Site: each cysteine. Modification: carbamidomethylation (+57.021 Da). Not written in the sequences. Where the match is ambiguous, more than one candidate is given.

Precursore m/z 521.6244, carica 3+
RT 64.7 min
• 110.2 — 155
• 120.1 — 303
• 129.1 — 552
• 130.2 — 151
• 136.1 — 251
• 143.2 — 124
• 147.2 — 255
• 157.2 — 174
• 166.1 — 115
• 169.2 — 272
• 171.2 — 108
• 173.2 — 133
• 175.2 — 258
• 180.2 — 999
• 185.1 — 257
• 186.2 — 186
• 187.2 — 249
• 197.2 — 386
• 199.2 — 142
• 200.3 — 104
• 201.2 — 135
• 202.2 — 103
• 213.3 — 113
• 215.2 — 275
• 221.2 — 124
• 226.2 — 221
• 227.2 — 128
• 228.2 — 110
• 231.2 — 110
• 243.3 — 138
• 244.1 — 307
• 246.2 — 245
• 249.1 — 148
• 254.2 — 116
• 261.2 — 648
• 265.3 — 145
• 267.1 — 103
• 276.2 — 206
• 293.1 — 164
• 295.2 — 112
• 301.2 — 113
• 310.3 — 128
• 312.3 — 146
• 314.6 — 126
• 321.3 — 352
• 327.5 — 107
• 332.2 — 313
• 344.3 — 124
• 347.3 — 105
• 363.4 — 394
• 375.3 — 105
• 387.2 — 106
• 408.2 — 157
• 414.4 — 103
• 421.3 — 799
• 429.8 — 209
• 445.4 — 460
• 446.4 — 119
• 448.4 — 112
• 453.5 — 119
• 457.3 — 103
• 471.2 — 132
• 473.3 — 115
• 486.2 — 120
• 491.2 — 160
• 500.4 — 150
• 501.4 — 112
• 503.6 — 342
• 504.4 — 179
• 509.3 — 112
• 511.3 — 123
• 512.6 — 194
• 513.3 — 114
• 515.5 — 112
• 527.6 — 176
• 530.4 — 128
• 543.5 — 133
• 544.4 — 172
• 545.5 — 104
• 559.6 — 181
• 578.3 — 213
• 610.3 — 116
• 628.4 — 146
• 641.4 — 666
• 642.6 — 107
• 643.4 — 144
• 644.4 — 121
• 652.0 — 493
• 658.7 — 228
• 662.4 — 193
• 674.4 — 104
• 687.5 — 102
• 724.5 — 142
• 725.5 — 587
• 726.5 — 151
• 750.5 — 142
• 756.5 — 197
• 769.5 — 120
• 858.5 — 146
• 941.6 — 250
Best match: LM[+15.9949]FTIGKDPVIANK (almost certain, 99%)
Elemental formula: C71H119N17O20S; Error: -1.6 ppm; Matched intensity: 30%; Cleavages seen: 11 of 13; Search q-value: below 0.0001; Observed mass: 1561.851 Da; Stretches of unproven order: M2-F3, G6-K7
Ions assigned:
* 641.4 = y6
* 261.2 = y2
* 725.5 = y13++
* 129.1 = y1-H2O
* 652.0 = y12++ or b12++
* 445.4 = y4
* 321.3 = y6++
* 332.2 = y3
* 120.1 = F immonium
* 147.2 = y1
* 941.6 = y9
* 578.3 = y11++
* 756.5 = y7
* 544.4 = y5
* 491.2 = b4-H2O
* 408.2 = b3
* 446.4 = y4 isotope
* 509.3 = b4
* 642.6 = y6 isotope

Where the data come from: The sample: organism: Salmonella enterica serovar Typhimurium; material: cells; medium: M9CA medium with glucose. The proteins had been digested by trypsin. The spectra were recorded on Orbitrap Fusion Lumos. Fragment masses are of low resolution, good to about 0.5 m/z.